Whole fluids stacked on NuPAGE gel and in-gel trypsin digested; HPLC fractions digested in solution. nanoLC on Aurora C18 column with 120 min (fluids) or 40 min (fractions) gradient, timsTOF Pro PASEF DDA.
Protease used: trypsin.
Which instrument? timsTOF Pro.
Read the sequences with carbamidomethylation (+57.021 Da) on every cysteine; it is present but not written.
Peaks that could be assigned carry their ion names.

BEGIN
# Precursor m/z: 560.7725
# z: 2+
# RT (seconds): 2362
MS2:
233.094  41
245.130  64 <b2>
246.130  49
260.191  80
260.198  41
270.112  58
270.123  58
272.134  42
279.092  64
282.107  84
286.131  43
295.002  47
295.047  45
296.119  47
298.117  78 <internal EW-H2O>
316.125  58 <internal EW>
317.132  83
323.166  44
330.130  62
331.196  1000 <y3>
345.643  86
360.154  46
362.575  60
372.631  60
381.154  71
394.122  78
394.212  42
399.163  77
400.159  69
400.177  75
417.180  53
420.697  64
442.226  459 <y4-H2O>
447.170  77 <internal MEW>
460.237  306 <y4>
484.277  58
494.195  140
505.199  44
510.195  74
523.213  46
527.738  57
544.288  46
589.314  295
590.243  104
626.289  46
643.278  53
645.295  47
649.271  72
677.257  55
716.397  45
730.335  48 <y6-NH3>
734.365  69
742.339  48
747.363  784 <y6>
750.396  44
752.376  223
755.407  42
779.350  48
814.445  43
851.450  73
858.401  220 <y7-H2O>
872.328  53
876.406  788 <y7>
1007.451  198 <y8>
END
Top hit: LMEWTEPSK - 99%
Molecular formula: C50H77N11O16S
Calculated monoisotopic mass: 1119.5270 Da
Precursor mass error: +3.0 ppm
Cleavages seen: 5 of 8
Protein: Leukocyte elastase inhibitor (LOC113059422, A0A6P6LGF5)
Residues whose order the peaks leave open: W4-T5, P7-K9